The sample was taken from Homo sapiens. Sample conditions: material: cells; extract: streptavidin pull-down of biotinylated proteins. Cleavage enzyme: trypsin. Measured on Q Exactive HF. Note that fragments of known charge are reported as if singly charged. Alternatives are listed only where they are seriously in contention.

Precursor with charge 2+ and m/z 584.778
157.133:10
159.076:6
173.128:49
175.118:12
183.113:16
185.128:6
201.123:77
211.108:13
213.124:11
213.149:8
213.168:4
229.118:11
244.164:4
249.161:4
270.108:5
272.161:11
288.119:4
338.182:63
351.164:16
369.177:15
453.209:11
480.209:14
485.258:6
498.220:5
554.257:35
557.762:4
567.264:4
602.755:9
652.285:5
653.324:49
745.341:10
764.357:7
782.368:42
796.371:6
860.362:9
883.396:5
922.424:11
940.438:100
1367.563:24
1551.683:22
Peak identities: 175.118 [y1 +R], 338.182 [y2 +Y], 453.209 [y3 +D], 554.257 [y4 +T], 653.324 [y5 +V], 782.368 [y6 +E], 940.438 [y8 +GT], 229.118 [b2 +EV], 764.357 [y6-H2O], 922.424 [y8-H2O], 211.108 [b2-H2O], 369.177 [b4-H2O], 498.220 [b5-H2O], 201.123 [a2], 159.076 [int. GT], 270.108 [int. GTE-H2O], 288.119 [int. GTE]
Putative peptide: EVGTEVTDYR (prob. 0.99)
Modifications: none | Elemental formula: C49H77N13O20 | Matched intensity: 64% | Backbone bonds with an ion: 7 of 9 | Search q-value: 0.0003 | Source protein: Acetyl-CoA carboxylase 1 (ACACA, Q13085) | Protein positions: 1411-1420 | Protein's organism: Homo sapiens | Residues whose order the peaks leave open: E1-V2, G3-T4